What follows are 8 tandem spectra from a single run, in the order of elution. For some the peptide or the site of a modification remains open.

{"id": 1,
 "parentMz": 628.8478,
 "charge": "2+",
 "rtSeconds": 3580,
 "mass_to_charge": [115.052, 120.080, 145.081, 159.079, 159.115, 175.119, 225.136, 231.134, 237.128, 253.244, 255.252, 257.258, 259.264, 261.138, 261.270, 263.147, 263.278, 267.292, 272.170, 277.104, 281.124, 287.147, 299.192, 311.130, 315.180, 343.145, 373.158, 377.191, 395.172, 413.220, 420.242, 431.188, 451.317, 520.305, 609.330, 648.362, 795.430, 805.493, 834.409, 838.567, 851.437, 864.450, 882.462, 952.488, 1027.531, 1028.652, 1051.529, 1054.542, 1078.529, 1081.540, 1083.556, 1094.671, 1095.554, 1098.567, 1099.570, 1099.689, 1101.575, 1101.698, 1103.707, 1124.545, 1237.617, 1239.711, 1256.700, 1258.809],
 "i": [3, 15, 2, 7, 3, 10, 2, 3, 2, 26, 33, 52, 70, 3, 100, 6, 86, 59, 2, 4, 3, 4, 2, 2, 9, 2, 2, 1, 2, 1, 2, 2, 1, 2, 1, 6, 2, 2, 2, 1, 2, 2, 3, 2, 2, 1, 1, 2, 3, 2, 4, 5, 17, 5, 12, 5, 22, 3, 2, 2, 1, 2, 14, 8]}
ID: [+304.2071]-TNQFSVTR
Confidence in the match: probable, 90%
Molecular formula: C48[13C]7H90N14[15N]2O17
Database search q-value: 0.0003
Taxon: Cricetulus griseus
Matched peaks:
120.08  F immonium
175.12  y(1)
520.31  b(2)
609.33  y(5)
648.36  b(3)
795.43  b(4)
834.41  y(7)-NH3
851.44  y(7)
864.45  b(5)-H2O
882.46  b(5)

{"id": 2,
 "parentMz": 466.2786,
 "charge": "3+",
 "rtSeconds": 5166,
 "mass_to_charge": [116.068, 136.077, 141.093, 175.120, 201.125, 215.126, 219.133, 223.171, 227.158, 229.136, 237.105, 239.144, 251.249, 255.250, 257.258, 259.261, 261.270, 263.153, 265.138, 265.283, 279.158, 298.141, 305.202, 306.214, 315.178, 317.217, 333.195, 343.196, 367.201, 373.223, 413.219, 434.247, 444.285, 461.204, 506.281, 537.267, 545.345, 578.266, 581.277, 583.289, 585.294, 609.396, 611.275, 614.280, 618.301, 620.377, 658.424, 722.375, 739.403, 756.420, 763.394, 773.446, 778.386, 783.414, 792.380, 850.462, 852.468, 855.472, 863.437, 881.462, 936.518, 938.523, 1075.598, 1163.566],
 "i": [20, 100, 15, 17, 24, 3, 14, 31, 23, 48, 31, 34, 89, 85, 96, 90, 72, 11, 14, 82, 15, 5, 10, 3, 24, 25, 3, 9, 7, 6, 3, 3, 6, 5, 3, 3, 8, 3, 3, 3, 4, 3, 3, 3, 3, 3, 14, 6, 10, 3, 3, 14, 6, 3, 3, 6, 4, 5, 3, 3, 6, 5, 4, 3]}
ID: [+304.2071]-RYDLSVLAR
Confidence in the match: confident, 98%
Molecular formula: C56[13C]7H106N16[15N]2O17
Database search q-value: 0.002
Matched peaks:
136.08  Y immonium
175.12  y(1)
545.35  y(5)
658.42  y(6)
722.38  b(3)-NH3
739.40  b(3)
756.42  y(7)-NH3
773.45  y(7)
936.52  y(8)

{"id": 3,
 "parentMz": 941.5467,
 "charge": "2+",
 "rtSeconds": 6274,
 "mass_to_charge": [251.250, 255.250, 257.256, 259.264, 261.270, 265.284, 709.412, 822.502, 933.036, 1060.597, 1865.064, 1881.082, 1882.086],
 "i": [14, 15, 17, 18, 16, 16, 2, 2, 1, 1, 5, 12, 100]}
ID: [+304.2071]-ASLQQLDLGSNK[+304.2071]
Confidence in the match: possible, 60%
Matched peaks:
709.41  y(4)
822.50  y(5)
933.04  prec-NH3 2+
1060.60  b(7)
1882.09  prec

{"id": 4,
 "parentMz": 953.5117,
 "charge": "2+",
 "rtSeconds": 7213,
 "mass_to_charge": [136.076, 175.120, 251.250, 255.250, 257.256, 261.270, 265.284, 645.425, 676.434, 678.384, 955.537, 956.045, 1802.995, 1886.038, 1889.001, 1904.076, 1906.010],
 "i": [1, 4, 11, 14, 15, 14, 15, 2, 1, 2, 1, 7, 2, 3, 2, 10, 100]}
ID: [+304.2071]-WVEQNLGPQFVER
Confidence in the match: possible, 60%
Matched peaks:
175.12  y(1)
1906.01  prec

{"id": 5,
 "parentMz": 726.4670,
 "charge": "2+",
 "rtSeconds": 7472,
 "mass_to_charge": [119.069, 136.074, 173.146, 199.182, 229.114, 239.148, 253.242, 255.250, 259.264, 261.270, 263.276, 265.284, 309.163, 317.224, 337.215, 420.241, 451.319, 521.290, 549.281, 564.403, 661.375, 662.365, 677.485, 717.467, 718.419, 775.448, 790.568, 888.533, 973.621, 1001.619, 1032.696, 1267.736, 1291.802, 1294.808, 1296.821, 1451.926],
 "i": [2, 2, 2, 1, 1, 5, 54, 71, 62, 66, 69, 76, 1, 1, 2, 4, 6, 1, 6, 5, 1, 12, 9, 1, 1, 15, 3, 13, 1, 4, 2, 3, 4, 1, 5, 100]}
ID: [+304.2071]-DIELLLK[+304.2071]
Confidence in the match: probable, 85%
Molecular formula: C55[13C]14H120N10[15N]4O18
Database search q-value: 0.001
Matched peaks:
420.24  b(1)
451.32  y(1)
564.40  y(2)
662.37  b(3)
677.49  y(3)
717.47  prec-H2O 2+
775.45  b(4)
790.57  y(4)
888.53  b(5)
973.62  a(6)
1001.62  b(6)
1032.70  y(6)
1451.93  prec

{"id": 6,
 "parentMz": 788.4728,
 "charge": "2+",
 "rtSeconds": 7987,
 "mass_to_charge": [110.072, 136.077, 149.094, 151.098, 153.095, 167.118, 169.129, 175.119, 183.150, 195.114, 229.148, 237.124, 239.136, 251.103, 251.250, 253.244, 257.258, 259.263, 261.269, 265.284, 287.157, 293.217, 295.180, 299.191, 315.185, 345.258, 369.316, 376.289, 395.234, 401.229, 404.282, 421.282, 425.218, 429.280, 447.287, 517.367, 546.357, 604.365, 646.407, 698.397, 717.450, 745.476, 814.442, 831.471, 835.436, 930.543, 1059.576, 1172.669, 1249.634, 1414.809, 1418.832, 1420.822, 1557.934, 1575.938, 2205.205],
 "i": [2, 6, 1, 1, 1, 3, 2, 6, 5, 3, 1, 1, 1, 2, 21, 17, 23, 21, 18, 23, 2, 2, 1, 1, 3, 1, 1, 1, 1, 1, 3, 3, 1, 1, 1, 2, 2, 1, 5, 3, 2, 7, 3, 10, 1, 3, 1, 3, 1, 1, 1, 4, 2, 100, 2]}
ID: [+304.2071]-VLEVPPIVYSR
Confidence in the match: probable, 90%
Molecular formula: C68[13C]7H123N15[15N]2O19
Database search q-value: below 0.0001
Taxon: Cricetulus griseus
Matched peaks:
136.08  Y immonium
175.12  y(1)
376.29  a(1)
404.28  b(1)
425.22  y(3)
517.37  b(2)
646.41  b(3)
745.48  b(4)
814.44  y(7)-NH3
831.47  y(7)
930.54  y(8)
1059.58  y(9)
1172.67  y(10)
1575.94  prec

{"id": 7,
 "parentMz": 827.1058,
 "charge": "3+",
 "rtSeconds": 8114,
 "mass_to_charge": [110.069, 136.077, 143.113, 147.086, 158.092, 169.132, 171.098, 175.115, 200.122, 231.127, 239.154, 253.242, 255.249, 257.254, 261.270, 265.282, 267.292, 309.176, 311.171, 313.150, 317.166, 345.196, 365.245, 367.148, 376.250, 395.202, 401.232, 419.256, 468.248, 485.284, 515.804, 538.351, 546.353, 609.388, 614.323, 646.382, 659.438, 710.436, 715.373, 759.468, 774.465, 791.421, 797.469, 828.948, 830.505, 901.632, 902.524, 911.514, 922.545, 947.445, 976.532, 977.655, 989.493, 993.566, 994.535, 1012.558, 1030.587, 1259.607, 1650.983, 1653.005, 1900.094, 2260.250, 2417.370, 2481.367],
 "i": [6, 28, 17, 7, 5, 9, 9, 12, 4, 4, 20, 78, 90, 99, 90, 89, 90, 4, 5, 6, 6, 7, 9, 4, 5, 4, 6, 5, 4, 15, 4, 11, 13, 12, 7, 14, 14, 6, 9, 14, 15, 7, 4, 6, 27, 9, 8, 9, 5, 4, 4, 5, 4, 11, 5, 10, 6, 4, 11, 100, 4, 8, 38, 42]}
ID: [+304.2071]-QVNLAYVQAAEC[+57.0215]LTEPVNR
Confidence in the match: probable, 90%
Molecular formula: C101[13C]7H176N28[15N]2O34S
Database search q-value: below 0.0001
Taxon: Cricetulus griseus
Matched peaks:
136.08  Y immonium
158.09  y(1)-NH3
485.28  y(4)
614.32  y(5)
646.38  b(3)
715.37  y(6)
759.47  b(4)
830.51  b(5)
976.53  b(6)-NH3
993.57  b(6)
1259.61  y(11)

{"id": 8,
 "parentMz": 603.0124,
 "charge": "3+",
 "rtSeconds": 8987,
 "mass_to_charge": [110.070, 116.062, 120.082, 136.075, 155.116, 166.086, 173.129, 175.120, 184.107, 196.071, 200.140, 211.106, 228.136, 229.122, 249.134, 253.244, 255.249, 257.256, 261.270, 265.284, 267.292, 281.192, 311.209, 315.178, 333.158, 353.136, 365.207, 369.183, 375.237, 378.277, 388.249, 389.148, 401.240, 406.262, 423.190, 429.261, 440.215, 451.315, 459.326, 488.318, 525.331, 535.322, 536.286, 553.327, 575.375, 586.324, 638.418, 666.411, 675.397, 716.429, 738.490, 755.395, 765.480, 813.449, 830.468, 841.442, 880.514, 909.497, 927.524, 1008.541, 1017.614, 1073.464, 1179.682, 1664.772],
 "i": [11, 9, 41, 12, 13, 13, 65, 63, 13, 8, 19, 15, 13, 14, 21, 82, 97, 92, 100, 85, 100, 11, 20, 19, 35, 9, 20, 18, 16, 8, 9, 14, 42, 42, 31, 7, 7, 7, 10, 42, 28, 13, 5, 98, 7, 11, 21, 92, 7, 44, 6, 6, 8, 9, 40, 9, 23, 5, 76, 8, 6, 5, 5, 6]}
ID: [+304.2071]-TFLVDPNLDLSIR
Confidence in the match: confident, 99%
Molecular formula: C76[13C]7H136N18[15N]2O24
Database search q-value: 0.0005
Taxon: Cricetulus griseus
Matched peaks:
120.08  F immonium
175.12  y(1)
375.24  y(3)
406.26  b(1)
440.22  int. DPNL
488.32  y(4)
525.33  a(2)
535.32  b(2)-H2O
553.33  b(2)
586.32  y(5)-NH3
638.42  a(3)
666.41  b(3)
716.43  y(6)
765.48  b(4)
813.45  y(7)-NH3
830.47  y(7)
880.51  b(5)
927.52  y(8)

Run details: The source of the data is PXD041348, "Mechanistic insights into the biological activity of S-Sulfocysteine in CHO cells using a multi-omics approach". Species of origin: Cricetulus griseus. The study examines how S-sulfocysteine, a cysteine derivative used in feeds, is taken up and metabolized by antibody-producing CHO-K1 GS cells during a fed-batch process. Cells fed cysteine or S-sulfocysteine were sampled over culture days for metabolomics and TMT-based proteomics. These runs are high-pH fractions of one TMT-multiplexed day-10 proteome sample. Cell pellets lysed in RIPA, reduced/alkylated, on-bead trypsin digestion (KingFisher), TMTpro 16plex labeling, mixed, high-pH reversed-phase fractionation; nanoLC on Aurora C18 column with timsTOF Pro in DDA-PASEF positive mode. The sample: run type: fraction series; strain: CHO-K1 GS; material: cells; extract: tryptic peptides, high pH reversed-phase fraction; fraction: fraction 3. Proteins were proteolysed with trypsin. Run on timsTOF Pro.